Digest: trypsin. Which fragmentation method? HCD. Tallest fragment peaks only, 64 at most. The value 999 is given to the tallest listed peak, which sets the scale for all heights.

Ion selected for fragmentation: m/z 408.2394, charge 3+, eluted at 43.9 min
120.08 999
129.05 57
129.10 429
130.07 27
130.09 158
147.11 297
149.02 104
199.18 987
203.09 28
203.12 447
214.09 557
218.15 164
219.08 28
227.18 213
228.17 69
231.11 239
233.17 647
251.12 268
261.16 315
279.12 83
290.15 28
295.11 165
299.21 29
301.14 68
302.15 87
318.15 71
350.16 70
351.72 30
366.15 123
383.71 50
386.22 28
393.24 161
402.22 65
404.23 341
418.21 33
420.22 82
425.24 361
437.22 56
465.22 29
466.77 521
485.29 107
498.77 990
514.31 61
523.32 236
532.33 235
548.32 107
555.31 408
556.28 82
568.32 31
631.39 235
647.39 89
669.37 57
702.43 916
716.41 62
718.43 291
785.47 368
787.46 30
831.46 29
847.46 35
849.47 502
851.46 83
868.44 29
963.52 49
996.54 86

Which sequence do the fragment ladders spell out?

The neutral mass of the precursor (m/z 408.2394, 3+) is 1221.696 Da.

y ladder, read from the C-terminal end, beginning with water plus a proton (19.018):
y1 147.11: +128.09 = K
y2 218.15: +71.04 = A
y3 404.23: +186.08 = W
y4 532.33: +128.10 = K
y5 631.39: +99.06 = V
y6 702.43: +71.04 = A
y7 849.47: +147.04 = M(+15.99)
y8 996.54: +147.07 = F
Whole peptide (MH+) minus the last y ion: 226.16 = a mass that would fit L/I + L/I

The steps fix <gap 226.16>FM[Oxidation]AVKWAK, where a mass stands for residues that they leave open.

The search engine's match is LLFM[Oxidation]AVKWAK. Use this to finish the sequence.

The gap of 226.16 is LL, calculated 226.168.
Total: 1221.694 Da calculated, 1221.696 Da from the precursor.

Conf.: secure, 99%
Fragment annotation: F immonium 120.08; y1-H2O 129.10; y1-NH3 130.09; y1 147.11; a2 199.18; y2 218.15; int(M[Oxidation]A) 219.08; b2 227.18; int(VK) 228.17; int(LF-CO) 233.17; int(LF) 261.16; int(FM[Oxidation]) 295.11; int(AVK) 299.21; int(M[Oxidation]AV) 318.15; y6++ 351.72; int(FM[Oxidation]A) 366.15; y3-H2O 386.22; y7-CH4SO++ 393.24; y3 404.23; y7++ 425.24; int(FM[Oxidation]AV) 465.22; y8-CH4SO++ 466.77; int(AVKW) 485.29; y8++ 498.77; y9-CH4SO++ 523.32; y4 532.33; y9++ 555.31; y5 631.39; y6 702.43; y7-CH4SO 785.47; y7 849.47; y8 996.54